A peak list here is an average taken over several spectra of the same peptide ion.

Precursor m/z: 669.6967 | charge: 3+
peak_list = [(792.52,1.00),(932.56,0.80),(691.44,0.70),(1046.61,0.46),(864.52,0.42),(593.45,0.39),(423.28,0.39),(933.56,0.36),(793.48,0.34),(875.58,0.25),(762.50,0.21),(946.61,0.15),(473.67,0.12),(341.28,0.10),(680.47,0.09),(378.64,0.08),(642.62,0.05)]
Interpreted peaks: 691.44 y6 | 792.52 y7 | 593.45 b6 | 932.56 b9 | 473.67 y9-NH3^2 | 642.62 y12-H2O^2 | 793.48 y7 iso1 | 933.56 b9 iso1
Rank 1: AVGVEHIPELVATSTENIK
How sure: low

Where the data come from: Source species: Zea mays. Fragmentation method: HCD. Expect fragment mass errors of up to 0.5 m/z.